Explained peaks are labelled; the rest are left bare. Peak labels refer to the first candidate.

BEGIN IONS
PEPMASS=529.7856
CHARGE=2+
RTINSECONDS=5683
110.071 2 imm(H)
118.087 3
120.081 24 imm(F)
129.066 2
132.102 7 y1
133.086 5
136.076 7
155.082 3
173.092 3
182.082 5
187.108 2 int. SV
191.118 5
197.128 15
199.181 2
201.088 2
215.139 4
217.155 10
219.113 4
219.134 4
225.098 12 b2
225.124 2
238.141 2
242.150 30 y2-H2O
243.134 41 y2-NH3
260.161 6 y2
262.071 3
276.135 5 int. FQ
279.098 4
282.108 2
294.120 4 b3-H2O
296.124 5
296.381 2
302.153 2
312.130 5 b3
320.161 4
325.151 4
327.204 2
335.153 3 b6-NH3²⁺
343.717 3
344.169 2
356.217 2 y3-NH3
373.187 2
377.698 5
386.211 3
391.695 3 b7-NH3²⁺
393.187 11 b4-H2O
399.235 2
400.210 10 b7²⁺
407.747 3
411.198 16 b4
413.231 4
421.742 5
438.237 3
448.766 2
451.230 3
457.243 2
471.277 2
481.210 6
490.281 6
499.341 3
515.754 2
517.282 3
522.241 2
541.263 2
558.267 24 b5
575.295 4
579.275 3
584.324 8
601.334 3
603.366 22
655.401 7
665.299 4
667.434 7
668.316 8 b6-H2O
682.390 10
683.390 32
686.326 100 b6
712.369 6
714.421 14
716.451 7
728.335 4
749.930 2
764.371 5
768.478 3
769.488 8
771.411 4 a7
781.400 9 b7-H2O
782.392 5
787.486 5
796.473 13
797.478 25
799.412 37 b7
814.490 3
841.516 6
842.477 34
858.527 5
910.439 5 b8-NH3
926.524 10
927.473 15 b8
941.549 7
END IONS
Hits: {"SHSVFQLQI": "99%"}
Modified residues: none | Calculated monoisotopic mass: 1057.5556 Da | Error: +0.9 ppm | Cleavages seen: 7 of 8 | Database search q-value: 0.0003 | From protein: Kinesin-like protein KIFC1 (KIFC1, Q9BW19) | Protein positions: 538-546 | Order not fixed by the main ion series: S1-H2

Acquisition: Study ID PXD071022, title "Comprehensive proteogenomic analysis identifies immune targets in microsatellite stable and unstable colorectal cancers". Material from Homo sapiens was analysed. Experimental condition: material: primary tumor tissue (colon); clinical group: colorectal adenocarcinoma; extract: HLA class I peptides (W6/32 immunoprecipitation). The samples were not digested with a protease. The measurements were made on Orbitrap Ascend.